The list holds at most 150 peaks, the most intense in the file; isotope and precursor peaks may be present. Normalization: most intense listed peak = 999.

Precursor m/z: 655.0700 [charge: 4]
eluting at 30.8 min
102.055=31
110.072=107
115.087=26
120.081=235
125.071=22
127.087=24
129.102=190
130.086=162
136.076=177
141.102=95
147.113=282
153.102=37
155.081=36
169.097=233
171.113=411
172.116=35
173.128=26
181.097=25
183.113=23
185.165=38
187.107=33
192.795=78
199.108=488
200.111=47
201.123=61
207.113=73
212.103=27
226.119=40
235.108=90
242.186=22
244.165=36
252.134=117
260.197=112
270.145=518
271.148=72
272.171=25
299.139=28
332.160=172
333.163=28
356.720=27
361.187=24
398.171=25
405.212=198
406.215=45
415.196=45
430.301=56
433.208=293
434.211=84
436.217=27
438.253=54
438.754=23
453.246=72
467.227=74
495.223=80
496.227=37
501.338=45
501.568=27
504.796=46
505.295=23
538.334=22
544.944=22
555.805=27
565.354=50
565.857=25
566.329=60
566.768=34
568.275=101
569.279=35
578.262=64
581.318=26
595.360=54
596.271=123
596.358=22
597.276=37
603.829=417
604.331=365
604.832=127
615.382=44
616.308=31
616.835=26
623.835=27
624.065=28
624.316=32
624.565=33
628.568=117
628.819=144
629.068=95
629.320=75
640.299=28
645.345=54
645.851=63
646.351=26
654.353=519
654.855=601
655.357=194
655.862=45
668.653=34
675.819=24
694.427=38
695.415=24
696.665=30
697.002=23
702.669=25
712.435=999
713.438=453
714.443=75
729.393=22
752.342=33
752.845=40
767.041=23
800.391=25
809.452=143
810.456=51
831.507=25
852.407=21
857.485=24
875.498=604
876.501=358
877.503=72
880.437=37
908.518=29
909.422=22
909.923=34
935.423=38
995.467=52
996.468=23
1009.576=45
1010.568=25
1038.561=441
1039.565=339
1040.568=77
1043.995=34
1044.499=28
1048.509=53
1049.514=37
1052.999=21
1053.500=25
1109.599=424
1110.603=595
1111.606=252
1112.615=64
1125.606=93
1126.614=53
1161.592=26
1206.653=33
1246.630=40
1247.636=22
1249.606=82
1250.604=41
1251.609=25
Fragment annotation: [(147.113, "y1"), (260.197, "y2"), (430.301, "y4"), (501.338, "y5"), (615.382, "y6"), (712.435, "y7"), (356.720, "y7^2+"), (875.498, "y8"), (438.253, "y8^2+"), (1038.561, "y9"), (1109.599, "y10"), (1206.653, "y11"), (603.829, "y11^2+"), (129.102, "y1-18"), (130.086, "y1-17"), (242.186, "y2-18"), (695.415, "y7-17"), (645.345, "y12-18^2+"), (252.134, "internal TPA-18"), (270.145, "internal TPA"), (332.160, "internal PAY"), (398.171, "internal AYY"), (433.208, "internal TPAY"), (453.246, "internal PNAGL"), (495.223, "internal PAYY"), (566.329, "internal PNAGLI"), (110.072, "H immonium"), (136.076, "Y immonium"), (271.148, "internal TPA isotope"), (333.163, "internal PAY isotope"), (434.211, "internal TPAY isotope"), (438.754, "y8^2+ isotope"), (496.227, "internal PAYY isotope"), (604.331, "y11^2+ isotope"), (604.832, "y11^2+ 2nd isotope"), (645.851, "y12-18^2+ isotope"), (646.351, "y12-18^2+ 2nd isotope"), (713.438, "y7 isotope"), (714.443, "y7 2nd isotope"), (876.501, "y8 isotope"), (877.503, "y8 2nd isotope"), (1039.565, "y9 isotope"), (1040.568, "y9 2nd isotope")]
Match: WSSM(ox)TPHSHSRTPAYYPNAGLIK, probable, 90%
Modifications: oxidation on M4
Matched intensity: 50%
Protein: Apolipoprotein(a) (LPA, P08519)
Location: 964-986
Organism: Homo sapiens
Observed mass: 2616.251 Da
Order not fixed by the main ion series: W1-T12, G20-L21

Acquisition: Species of origin: Homo sapiens. Sample details: material: blood plasma; clinical group: obesity; extract: undepleted plasma digest. Precursor fragmentation: HCD.